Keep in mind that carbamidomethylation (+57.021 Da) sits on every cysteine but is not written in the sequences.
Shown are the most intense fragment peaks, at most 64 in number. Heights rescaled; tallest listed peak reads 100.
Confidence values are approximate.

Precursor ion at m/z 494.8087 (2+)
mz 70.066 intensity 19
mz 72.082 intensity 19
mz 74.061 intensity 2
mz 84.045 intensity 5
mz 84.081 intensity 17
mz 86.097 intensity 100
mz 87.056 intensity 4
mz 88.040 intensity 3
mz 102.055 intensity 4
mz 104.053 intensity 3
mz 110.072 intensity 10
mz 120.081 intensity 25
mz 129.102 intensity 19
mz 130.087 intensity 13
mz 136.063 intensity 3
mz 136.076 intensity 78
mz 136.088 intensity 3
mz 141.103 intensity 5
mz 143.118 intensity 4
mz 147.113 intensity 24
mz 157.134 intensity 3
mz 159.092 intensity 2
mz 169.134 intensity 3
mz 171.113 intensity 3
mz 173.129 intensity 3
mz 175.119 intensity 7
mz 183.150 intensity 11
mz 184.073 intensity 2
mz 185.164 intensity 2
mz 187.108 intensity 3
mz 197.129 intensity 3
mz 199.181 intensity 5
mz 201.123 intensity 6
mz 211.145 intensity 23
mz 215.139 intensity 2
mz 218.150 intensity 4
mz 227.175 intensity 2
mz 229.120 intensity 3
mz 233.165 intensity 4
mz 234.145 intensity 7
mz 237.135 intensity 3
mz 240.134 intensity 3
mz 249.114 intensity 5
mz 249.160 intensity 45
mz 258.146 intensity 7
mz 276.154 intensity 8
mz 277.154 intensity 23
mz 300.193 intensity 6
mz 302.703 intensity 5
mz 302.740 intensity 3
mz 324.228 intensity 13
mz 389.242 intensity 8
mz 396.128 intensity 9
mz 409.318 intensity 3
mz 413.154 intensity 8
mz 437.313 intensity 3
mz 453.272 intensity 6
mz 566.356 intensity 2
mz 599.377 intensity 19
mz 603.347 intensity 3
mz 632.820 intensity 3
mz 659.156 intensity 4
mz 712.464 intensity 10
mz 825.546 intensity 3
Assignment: YLLPLIEK
Match confidence: 99%
Modified residues: none | Formula: C49H81N9O12 | Monoisotopic mass: 987.6005 Da | Error: +2.4 ppm | Explained intensity: 71% | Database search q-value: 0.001 | Taxon: Caenorhabditis elegans | Neutral mass: 987.603 Da | Order not fixed by the main ion series: P4-L5
Annotated peaks:
70.066 → imm. P
84.045 → imm. E-H2O
84.081 → imm. K-NH3
86.097 → imm. L/I
102.055 → imm. E
129.102 → y1-H2O
130.087 → y1-NH3
136.076 → imm. Y
147.113 → y1
183.150 → LP-CO internal
199.181 → LL-CO internal
211.145 → LP internal
227.175 → LL internal
249.160 → a2
258.146 → y2-H2O
276.154 → y2
277.154 → b2
300.193 → y5++
324.228 → LLP internal
389.242 → y3
437.313 → LLPL internal
453.272 → PLIE internal
599.377 → y5
712.464 → y6
825.546 → y7

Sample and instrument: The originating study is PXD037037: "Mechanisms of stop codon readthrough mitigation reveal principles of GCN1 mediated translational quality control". The study covers Caenorhabditis elegans and Homo sapiens. Protease: trypsin. Fragmentation: HCD; instrument: Q Exactive HF.